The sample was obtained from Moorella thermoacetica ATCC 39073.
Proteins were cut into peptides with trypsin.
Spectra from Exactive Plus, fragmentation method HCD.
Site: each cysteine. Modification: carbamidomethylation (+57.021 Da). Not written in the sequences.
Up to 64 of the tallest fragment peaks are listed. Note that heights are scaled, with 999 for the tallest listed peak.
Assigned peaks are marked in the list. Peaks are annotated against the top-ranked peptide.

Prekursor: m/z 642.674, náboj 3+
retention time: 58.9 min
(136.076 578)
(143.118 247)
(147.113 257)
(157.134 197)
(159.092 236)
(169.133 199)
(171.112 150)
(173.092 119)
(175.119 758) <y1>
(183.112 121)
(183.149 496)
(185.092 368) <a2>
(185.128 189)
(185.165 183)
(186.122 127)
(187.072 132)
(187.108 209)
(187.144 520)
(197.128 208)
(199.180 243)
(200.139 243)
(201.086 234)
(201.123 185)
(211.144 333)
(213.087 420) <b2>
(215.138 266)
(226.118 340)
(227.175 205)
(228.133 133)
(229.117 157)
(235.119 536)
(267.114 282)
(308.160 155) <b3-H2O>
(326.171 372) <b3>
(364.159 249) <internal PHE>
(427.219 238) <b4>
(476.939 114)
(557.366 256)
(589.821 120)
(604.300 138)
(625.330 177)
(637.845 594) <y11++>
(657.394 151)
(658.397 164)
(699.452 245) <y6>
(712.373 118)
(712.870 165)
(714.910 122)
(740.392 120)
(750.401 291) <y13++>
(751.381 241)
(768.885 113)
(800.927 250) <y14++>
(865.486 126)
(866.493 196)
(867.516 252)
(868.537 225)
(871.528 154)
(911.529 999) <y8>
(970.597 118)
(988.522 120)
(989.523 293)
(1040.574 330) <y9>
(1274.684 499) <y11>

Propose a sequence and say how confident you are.
DPLTPQPHEPDINALLR
Certainty: confident

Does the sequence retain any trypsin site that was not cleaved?
None present.

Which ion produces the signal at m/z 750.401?
The signal at m/z 750.401 corresponds to y13++, namely the last 13 residues (PQPHEPDINALLR), charge 2+.

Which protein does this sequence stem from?
Methylglyoxal synthase (mgsA, Q2RJ00), residues 80 to 96; it is shared, with other genes numbering 1.

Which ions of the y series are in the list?
y1, y6, y8, y9, y11, y13 and y14.